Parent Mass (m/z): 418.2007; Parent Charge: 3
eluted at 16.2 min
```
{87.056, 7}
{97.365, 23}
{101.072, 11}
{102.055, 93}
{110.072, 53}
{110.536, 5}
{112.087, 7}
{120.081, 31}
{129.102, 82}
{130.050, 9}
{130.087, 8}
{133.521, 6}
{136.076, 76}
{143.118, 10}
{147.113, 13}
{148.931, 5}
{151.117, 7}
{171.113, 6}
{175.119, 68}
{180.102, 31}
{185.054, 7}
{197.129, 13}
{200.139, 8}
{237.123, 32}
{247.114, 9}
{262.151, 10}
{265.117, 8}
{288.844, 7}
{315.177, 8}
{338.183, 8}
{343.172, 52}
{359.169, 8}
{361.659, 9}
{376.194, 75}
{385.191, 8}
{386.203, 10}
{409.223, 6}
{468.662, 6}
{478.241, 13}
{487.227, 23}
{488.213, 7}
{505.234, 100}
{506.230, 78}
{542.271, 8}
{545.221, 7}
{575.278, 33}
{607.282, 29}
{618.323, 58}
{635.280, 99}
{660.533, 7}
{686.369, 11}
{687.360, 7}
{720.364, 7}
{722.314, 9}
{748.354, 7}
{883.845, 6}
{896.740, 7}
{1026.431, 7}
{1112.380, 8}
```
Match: RGEYELENSR
Probability correct: 99%
Calculated monoisotopic mass: 1251.5844 Da | Matched intensity: 60% | Source protein: Outer membrane protein assembly factor BamD (bamD, A1BAK5) | Position in protein: 44-53 | Protein's organism: Paracoccus denitrificans | Order not fixed by the main ion series: R1-E3
Annotated peaks: Imm-N 87.056; Imm-E 102.055; Imm-R-17 112.087; Imm-Y 136.076; y1 175.119; y2 262.151; a3 315.177; b3 343.172; y3-17 359.169; y3 376.194; a4 478.241; y4-18 487.227; y4-17 488.213; y4 505.234; b4 506.230; a5 607.282; y5 618.323; b5 635.280; a6 720.364; b6 748.354

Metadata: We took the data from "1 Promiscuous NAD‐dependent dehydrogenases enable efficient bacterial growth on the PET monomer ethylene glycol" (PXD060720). Organism(s): Paracoccus denitrificans SD1. Experimental condition: material: cells. The enzyme used for digestion was trypsin. The fragmentation method was HCD, and the measurements were made on Orbitrap Exploris 480.